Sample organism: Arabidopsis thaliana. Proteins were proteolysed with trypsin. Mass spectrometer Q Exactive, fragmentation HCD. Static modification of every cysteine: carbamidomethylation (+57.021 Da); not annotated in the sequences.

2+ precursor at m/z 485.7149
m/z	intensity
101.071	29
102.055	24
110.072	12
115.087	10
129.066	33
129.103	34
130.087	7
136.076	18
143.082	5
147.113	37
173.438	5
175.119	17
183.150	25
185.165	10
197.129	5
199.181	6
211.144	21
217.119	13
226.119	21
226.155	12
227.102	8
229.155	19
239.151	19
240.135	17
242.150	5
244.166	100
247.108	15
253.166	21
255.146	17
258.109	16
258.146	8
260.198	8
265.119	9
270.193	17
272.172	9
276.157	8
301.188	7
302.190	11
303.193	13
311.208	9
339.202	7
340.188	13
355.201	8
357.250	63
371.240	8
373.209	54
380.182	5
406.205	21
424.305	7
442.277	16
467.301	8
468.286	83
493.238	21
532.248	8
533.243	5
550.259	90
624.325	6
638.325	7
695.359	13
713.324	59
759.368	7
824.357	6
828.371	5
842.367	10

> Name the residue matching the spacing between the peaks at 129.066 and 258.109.
The gap amounts to 129.043; the matching residue is glutamate (E) at residue mass 129.043.

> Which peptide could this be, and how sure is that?
GAEYGSGSSR
ID confidence: 99%

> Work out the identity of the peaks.
mz,ion
101.071,a2
102.055,Imm-E
129.066,b2
136.076,Imm-Y
175.119,y1
258.109,b3
406.205,y4
493.238,y5
532.248,y6-H2O
550.259,y6
713.324,y7
824.357,y8-H2O
842.367,y8

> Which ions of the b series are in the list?
b2 and b3.

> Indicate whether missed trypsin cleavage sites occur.
None present.

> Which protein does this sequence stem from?
Aconitate hydratase 1 (ACO1, Q42560), residues 776 to 785 (not unique: other genes encoding it, 6).